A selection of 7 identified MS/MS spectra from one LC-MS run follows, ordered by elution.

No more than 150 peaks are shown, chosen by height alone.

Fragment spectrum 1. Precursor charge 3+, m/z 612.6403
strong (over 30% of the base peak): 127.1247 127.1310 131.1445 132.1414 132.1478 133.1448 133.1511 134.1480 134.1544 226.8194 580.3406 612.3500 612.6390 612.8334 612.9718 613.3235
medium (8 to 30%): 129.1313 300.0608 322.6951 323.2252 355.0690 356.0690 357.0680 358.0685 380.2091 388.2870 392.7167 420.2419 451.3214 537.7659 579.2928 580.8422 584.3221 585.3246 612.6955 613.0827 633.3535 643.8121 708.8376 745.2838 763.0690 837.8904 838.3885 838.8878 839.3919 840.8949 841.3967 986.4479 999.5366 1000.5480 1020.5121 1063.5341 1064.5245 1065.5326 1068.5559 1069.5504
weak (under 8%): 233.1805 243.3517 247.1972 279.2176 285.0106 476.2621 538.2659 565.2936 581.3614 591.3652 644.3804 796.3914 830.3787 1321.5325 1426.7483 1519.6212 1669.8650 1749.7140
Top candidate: [TMTpro]-DVNEAEDDLERAR
Estimated confidence: probable
Not ruled out: none
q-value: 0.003
Organism: Bdellovibrio bacteriovorus
Peaks accounted for: 644.3804 [y5+] | 322.6951 [y5++] | 380.2091 [y6++] | 537.7659 [y9++] | 708.8376 [y12++] | 420.2419 [b1+] | 633.3535 [b3+] | 986.4479 [y8-NH3+] | 612.6390 [precursor+++] | 127.1247 [tag reporter] | 127.1310 [tag reporter] | 129.1313 [tag reporter] | 131.1445 [tag reporter] | 132.1414 [tag reporter] | 132.1478 [tag reporter] | 133.1448 [tag reporter] | 133.1511 [tag reporter] | 134.1480 [tag reporter] | 134.1544 [tag reporter] | 538.2659 [y9++ isotope] | 612.9718 [precursor+++ isotope]

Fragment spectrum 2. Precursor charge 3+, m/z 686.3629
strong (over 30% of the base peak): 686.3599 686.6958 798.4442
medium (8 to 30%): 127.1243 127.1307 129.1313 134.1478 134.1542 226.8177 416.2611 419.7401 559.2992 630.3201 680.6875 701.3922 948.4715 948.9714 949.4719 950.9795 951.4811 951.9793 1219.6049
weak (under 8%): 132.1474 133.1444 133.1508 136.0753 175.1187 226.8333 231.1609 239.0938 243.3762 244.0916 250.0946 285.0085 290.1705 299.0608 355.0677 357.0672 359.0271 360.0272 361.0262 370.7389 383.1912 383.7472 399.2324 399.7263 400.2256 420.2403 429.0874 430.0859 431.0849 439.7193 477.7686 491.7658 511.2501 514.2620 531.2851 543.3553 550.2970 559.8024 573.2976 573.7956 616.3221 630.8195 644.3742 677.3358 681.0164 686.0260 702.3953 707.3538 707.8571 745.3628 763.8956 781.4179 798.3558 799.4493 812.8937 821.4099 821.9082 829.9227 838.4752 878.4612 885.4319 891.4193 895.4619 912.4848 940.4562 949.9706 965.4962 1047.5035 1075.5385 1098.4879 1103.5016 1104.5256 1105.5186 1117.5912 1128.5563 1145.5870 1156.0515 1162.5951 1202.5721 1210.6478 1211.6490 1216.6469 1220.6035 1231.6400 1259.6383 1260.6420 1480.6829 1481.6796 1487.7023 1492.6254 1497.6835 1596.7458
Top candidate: [TMTpro]-RVYDGSYNPGLDQIR
Estimated confidence: confident
Not ruled out: none
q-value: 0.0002
Organism: Bdellovibrio bacteriovorus
Peaks accounted for: 175.1187 [y1+] | 416.2611 [y3+] | 531.2851 [y4+] | 644.3742 [y5+] | 701.3922 [y6+] | 798.4442 [y7+] | 399.7263 [y7++] | 912.4848 [y8+] | 1075.5385 [y9+] | 1162.5951 [y10+] | 1219.6049 [y11+] | 1497.6835 [y13+] | 1596.7458 [y14+] | 231.1609 [b1++] | 838.4752 [b4+] | 419.7401 [b4++] | 491.7658 [b6++] | 1145.5870 [b7+] | 573.2976 [b7++] | 1259.6383 [b8+] | 630.3201 [b8++] | 707.3538 [b10++] | 763.8956 [b11++] | 821.4099 [b12++] | 885.4319 [b13++] | 399.2324 [y3-NH3+] | 514.2620 [y4-NH3+] | 781.4179 [y7-NH3+] | 895.4619 [y8-NH3+] | 1202.5721 [y11-NH3+] | 1480.6829 [y13-NH3+] | 543.3553 [b2-NH3+] | 878.4612 [b5-NH3+] | 965.4962 [b6-NH3+] | 1128.5563 [b7-NH3+] | 812.8937 [b12-NH3++] | 1117.5912 [a7+] | 1231.6400 [a8+] | 680.6875 [precursor-NH3+++] | 686.3599 [precursor+++] | 244.0916 [internal-DQ] | 383.1912 [internal-PGLD] | 511.2501 [internal-PGLDQ] | 136.0753 [imm(Y)] | 127.1243 [tag reporter] | 127.1307 [tag reporter] | 129.1313 [tag reporter] | 132.1474 [tag reporter] | 133.1444 [tag reporter] | 133.1508 [tag reporter] | 134.1478 [tag reporter] | 134.1542 [tag reporter] | 400.2256 [y7++ isotope] | 420.2403 [b4++ isotope] | 573.7956 [b7++ isotope] | 630.8195 [b8++ isotope] | 681.0164 [precursor-NH3+++ isotope] | 686.6958 [precursor+++ isotope] | 702.3953 [y6+ isotope] | 707.8571 [b10++ isotope] | 799.4493 [y7+ isotope] | 821.9082 [b12++ isotope] | 1220.6035 [y11+ isotope] | 1260.6420 [b8+ isotope] | 1481.6796 [y13-NH3+ isotope]

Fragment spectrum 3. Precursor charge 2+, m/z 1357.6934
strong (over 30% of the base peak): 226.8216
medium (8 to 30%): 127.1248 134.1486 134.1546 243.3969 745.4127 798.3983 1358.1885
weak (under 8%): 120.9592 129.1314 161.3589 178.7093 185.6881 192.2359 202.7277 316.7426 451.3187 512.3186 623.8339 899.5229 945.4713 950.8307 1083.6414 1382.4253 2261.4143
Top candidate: [TMTpro]-SYENFATSTPDNAIGDYLK[TMTpro]
Estimated confidence: probable
Not ruled out: none
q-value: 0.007
Organism: Bdellovibrio bacteriovorus
Peaks accounted for: 451.3187 [y1+] | 899.5229 [y5+] | 1083.6414 [y7+] | 798.3983 [b4+] | 945.4713 [b5+] | 127.1248 [tag reporter] | 129.1314 [tag reporter] | 134.1486 [tag reporter] | 134.1546 [tag reporter]

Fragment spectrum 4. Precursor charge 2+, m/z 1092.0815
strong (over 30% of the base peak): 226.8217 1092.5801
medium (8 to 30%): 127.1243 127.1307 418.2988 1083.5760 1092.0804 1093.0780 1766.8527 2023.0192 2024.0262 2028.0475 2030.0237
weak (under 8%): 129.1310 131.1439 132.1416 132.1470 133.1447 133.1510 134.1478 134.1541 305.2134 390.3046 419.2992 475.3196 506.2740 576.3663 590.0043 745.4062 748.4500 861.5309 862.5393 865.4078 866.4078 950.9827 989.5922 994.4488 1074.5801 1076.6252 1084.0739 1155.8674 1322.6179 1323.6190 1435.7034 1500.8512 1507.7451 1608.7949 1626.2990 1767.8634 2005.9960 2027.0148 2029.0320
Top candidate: [TMTpro]-IGTTAIQSIETEESMIR
Estimated confidence: confident
Not ruled out: none
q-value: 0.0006
Organism: Bdellovibrio bacteriovorus
Peaks accounted for: 506.2740 [y4+] | 865.4078 [y7+] | 994.4488 [y8+] | 1322.6179 [y11+] | 1435.7034 [y12+] | 418.2988 [b1+] | 475.3196 [b2+] | 576.3663 [b3+] | 748.4500 [b5+] | 861.5309 [b6+] | 989.5922 [b7+] | 1076.6252 [b8+] | 390.3046 [a1+] | 1092.0804 [precursor++] | 305.2134 [whole tag] | 127.1243 [tag reporter] | 127.1307 [tag reporter] | 129.1310 [tag reporter] | 131.1439 [tag reporter] | 132.1416 [tag reporter] | 132.1470 [tag reporter] | 133.1447 [tag reporter] | 133.1510 [tag reporter] | 134.1478 [tag reporter] | 134.1541 [tag reporter] | 419.2992 [b1+ isotope] | 862.5393 [b6+ isotope] | 866.4078 [y7+ isotope] | 1323.6190 [y11+ isotope]

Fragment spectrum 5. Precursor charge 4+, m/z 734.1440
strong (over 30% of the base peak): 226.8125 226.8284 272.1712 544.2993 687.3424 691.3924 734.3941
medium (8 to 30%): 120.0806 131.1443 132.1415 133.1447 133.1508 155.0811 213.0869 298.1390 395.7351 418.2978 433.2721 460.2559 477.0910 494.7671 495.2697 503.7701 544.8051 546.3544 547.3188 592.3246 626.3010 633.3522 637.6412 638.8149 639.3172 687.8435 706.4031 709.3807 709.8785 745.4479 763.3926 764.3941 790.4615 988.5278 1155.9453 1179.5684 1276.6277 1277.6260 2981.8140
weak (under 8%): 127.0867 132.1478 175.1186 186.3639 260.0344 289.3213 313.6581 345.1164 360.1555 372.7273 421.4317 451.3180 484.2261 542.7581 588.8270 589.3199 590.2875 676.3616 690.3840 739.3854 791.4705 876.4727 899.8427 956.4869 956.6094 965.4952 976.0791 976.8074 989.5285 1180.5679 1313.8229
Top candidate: [TMTpro]-TGEVVESVAILTGPPPEDVLAAGHDR
Estimated confidence: probable
Not ruled out: none
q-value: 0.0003
Organism: Bdellovibrio bacteriovorus
Peaks accounted for: 175.1186 [y1+] | 484.2261 [y4+] | 626.3010 [y6+] | 739.3854 [y7+] | 1179.5684 [y11+] | 590.2875 [y11++] | 1276.6277 [y12+] | 638.8149 [y12++] | 687.3424 [y13++] | 592.3246 [b3+] | 691.3924 [b4+] | 790.4615 [b5+] | 988.5278 [b7-H2O+] | 131.1443 [tag reporter] | 132.1415 [tag reporter] | 132.1478 [tag reporter] | 133.1447 [tag reporter] | 133.1508 [tag reporter] | 639.3172 [y12++ isotope] | 687.8435 [y13++ isotope] | 791.4705 [b5+ isotope] | 989.5285 [b7-H2O+ isotope] | 1180.5679 [y11+ isotope] | 1277.6260 [y12+ isotope]

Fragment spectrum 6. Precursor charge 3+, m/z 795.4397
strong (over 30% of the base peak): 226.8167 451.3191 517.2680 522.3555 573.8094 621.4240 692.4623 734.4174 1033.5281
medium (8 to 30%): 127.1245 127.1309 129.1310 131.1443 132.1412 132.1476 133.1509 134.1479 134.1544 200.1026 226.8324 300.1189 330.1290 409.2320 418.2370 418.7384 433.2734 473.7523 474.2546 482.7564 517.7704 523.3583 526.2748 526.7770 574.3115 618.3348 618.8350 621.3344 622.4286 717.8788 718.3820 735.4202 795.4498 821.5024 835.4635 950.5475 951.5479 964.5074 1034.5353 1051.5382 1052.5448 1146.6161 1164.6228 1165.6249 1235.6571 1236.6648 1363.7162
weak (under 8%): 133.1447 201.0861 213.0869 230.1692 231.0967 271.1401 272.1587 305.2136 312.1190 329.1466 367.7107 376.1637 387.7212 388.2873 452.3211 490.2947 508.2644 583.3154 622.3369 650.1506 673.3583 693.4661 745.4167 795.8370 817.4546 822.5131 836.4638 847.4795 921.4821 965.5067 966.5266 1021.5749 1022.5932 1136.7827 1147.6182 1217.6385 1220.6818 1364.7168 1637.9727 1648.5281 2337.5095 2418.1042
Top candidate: [TMTpro]-QGMITESLAQAEEAVAK[TMTpro]
Estimated confidence: confident
Not ruled out: none
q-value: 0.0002
Organism: Bdellovibrio bacteriovorus
Peaks accounted for: 451.3191 [y1+] | 522.3555 [y2+] | 621.4240 [y3+] | 692.4623 [y4+] | 821.5024 [y5+] | 950.5475 [y6+] | 1021.5749 [y7+] | 1220.6818 [y9+] | 433.2734 [b1+] | 490.2947 [b2+] | 621.3344 [b3+] | 734.4174 [b4+] | 835.4635 [b5+] | 964.5074 [b6+] | 1051.5382 [b7+] | 1164.6228 [b8+] | 1235.6571 [b9+] | 1363.7162 [b10+] | 817.4546 [b5-H2O+] | 1033.5281 [b7-H2O+] | 1146.6161 [b8-H2O+] | 1217.6385 [b9-H2O+] | 200.1026 [internal-AQ] | 201.0861 [internal-AE] | 213.0869 [internal-TE-H2O] | 231.0967 [internal-TE] | 271.1401 [internal-AQA] | 272.1587 [internal-SLA] | 312.1190 [internal-AEE-H2O] | 329.1466 [internal-QAE] | 330.1290 [internal-AEE] | 305.2136 [whole tag] | 127.1245 [tag reporter] | 127.1309 [tag reporter] | 129.1310 [tag reporter] | 131.1443 [tag reporter] | 132.1412 [tag reporter] | 132.1476 [tag reporter] | 133.1447 [tag reporter] | 133.1509 [tag reporter] | 134.1479 [tag reporter] | 134.1544 [tag reporter] | 452.3211 [y1+ isotope] | 523.3583 [y2+ isotope] | 622.3369 [b3+ isotope] | 622.4286 [y3+ isotope] | 693.4661 [y4+ isotope] | 735.4202 [b4+ isotope] | 822.5131 [y5+ isotope] | 836.4638 [b5+ isotope] | 951.5479 [y6+ isotope] | 965.5067 [b6+ isotope] | 1034.5353 [b7-H2O+ isotope] | 1052.5448 [b7+ isotope] | 1147.6182 [b8-H2O+ isotope] | 1165.6249 [b8+ isotope] | 1236.6648 [b9+ isotope] | 1364.7168 [b10+ isotope]

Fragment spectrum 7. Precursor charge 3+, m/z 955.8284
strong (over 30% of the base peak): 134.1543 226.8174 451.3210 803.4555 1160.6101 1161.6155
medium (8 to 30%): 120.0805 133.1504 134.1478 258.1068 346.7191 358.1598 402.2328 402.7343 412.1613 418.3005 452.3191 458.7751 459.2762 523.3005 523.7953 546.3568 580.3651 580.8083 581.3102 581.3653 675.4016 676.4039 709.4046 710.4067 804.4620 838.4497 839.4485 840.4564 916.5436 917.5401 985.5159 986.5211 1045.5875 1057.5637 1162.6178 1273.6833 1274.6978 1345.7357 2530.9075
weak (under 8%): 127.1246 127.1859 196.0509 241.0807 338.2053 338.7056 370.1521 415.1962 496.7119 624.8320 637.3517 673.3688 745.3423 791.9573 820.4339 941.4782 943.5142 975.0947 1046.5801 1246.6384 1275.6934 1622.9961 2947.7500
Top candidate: [TMTpro]-IQEQLEDIATSSNFFEEEK[TMTpro]
Estimated confidence: confident
Not ruled out: none
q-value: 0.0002
Organism: Bdellovibrio bacteriovorus
Peaks accounted for: 451.3210 [y1+] | 580.3651 [y2+] | 709.4046 [y3+] | 838.4497 [y4+] | 985.5159 [y5+] | 1246.6384 [y7+] | 418.3005 [b1+] | 546.3568 [b2+] | 675.4016 [b3+] | 803.4555 [b4+] | 916.5436 [b5+] | 1045.5875 [b6+] | 1160.6101 [b7+] | 1273.6833 [b8+] | 820.4339 [y4-H2O+] | 258.1068 [internal-QE] | 358.1598 [internal-LED] | 120.0805 [imm(F)] | 127.1246 [tag reporter] | 133.1504 [tag reporter] | 134.1478 [tag reporter] | 134.1543 [tag reporter] | 581.3653 [y2+ isotope] | 676.4039 [b3+ isotope] | 710.4067 [y3+ isotope] | 804.4620 [b4+ isotope] | 839.4485 [y4+ isotope] | 840.4564 [y4+ 2nd isotope] | 917.5401 [b5+ isotope] | 986.5211 [y5+ isotope] | 1161.6155 [b7+ isotope] | 1162.6178 [b7+ 2nd isotope] | 1274.6978 [b8+ isotope] | 1275.6934 [b8+ 2nd isotope]

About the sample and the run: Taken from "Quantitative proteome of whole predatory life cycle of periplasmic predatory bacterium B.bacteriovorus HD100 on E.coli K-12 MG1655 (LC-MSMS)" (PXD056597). Origin (species): Bdellovibrio bacteriovorus HD100. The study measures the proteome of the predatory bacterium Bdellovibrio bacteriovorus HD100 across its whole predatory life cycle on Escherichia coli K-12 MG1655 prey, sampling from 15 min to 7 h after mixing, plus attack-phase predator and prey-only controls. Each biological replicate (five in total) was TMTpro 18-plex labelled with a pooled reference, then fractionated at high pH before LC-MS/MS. Cell pellets boiled in SDS/DTT, SP3 cleanup, trypsin digestion, TMTpro 18-plex labelling with pooled reference, high-pH reversed-phase prefractionation into 9 pools, nano-LC C18 DDA on Orbitrap with HCD. Conditions of this sample: strain: HD100 and K-12 MG1655; material: cell pellet; genotype: wild type; medium: Ca/HEPES buffer. The sample was digested using trypsin. Spectra were acquired on Orbitrap Fusion Lumos.